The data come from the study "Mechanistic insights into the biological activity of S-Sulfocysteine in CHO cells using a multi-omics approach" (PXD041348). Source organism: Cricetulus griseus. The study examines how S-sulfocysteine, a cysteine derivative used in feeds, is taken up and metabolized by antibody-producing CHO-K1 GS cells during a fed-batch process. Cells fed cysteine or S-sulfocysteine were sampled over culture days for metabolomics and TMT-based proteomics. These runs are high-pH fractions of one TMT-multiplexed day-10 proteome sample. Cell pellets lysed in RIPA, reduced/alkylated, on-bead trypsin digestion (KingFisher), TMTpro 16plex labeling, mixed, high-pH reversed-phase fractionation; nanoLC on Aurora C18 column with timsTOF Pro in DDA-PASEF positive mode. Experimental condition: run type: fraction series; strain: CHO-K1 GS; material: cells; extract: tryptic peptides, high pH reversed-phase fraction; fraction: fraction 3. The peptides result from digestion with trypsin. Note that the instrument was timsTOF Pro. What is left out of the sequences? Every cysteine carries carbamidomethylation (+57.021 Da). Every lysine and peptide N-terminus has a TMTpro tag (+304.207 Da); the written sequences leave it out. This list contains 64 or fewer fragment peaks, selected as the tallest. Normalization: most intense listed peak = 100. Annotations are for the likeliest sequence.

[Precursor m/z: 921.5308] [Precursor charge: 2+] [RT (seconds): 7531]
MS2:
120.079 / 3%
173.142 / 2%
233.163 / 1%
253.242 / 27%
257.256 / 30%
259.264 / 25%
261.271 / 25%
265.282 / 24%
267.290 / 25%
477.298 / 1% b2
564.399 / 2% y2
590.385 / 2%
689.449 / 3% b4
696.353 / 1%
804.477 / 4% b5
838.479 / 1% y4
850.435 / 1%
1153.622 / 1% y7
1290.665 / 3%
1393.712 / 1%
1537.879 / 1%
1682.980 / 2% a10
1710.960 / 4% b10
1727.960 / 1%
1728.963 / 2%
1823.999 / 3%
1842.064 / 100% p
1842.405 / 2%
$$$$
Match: ATVLDLSCNKL
Est. probability: 90%
Modified residues: only the fixed ones | Calculated mass: 1841.0578 Da | Matched intensity: 40% | Backbone bonds with an ion: 6 of 10 | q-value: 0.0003 | Precursor neutral mass: 1841.047 Da | Stretches of unproven order: A1-T2, V3-L4, L6-S7, C8-N9